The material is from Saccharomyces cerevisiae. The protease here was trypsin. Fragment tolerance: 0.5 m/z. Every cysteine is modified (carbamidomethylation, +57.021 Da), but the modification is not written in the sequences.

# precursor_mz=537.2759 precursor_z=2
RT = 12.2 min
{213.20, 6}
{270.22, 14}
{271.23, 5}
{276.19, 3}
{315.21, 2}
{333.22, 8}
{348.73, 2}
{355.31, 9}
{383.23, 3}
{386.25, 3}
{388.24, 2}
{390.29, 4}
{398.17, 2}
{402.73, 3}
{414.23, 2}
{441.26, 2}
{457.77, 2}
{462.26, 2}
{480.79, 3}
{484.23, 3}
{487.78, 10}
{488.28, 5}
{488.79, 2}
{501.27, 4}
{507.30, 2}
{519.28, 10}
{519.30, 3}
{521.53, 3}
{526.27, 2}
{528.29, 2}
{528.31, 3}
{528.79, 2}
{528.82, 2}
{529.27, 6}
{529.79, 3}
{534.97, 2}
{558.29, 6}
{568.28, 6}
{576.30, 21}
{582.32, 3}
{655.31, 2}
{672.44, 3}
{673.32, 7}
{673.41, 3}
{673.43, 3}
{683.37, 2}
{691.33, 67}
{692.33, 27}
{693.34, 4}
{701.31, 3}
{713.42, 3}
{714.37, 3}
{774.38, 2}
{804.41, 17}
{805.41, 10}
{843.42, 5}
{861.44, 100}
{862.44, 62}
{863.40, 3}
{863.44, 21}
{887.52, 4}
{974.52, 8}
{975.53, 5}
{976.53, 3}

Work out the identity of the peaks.
276.19 y2; 333.22 y3; 462.26 y4; 519.28 y5; 576.30 y6; 691.33 y7; 804.41 y8; 861.44 y9; 974.52 y10; 487.78 y10²⁺; 213.20 b2; 270.22 b3; 383.23 b4; 315.21 y3-H2O; 501.27 y5-H2O; 558.29 y6-H2O; 673.32 y7-H2O; 843.42 y9-H2O; 355.31 a4; 713.42 a8; 692.33 y7+i; 805.41 y8+i; 862.44 y9+i; 975.53 y10+i

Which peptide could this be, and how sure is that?
VLGIDGGEGKE, probability 99%

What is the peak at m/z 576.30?
The peak at m/z 576.30 is assigned to y6, which represents the last 6 residues (GGEGKE), charge 1+.

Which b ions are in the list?
b2, b3 and b4.